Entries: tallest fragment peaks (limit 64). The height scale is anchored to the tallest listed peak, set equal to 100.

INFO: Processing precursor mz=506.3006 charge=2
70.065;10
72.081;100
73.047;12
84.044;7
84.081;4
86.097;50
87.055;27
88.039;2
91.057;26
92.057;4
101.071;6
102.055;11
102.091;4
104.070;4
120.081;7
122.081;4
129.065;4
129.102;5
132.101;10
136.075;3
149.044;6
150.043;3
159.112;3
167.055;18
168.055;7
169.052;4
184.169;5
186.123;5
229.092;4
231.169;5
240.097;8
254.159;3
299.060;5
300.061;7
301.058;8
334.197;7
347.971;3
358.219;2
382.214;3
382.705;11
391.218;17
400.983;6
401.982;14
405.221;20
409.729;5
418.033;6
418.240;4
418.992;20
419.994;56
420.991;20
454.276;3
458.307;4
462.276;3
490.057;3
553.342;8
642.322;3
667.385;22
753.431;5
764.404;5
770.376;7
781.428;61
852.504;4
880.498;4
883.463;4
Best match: PRISVNNVL
Posterior probability: 99%
Next best: none
Mods: none; Elemental formula: C44H78N14O13; Monoisotopic mass: 1010.5873 Da; Mass error: -0.6 ppm; Bonds covered: 6 of 8; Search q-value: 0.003; Taxon: Homo sapiens; Precursor neutral mass: 1010.587 Da; Stretches of unproven order: P1-R2, I3-S4
What each peak is: 70.065 = imm(P); 72.081 = imm(V); 86.097 = imm(L/I); 87.055 = imm(N); 132.101 = y(1); 229.092 = int NN; 231.169 = y(2); 254.159 = b(2); 334.197 = b(6)++; 382.214 = b(7)-H2O++; 382.705 = b(7)-NH3++; 391.218 = b(7)++; 454.276 = b(4); 553.342 = b(5); 667.385 = b(6); 753.431 = a(7); 764.404 = b(7)-NH3; 781.428 = b(7); 852.504 = a(8); 880.498 = b(8)

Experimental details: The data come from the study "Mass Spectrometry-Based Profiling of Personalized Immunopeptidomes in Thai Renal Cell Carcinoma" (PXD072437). Derived from Homo sapiens. Experimental condition: material: kidney tumour tissue; clinical group: renal cell carcinoma; extract: HLA class I immunopeptides (W6/32 immunoprecipitation); fraction: 2. Sample preparation did not include digestion with a protease. MS used: Q Exactive HF.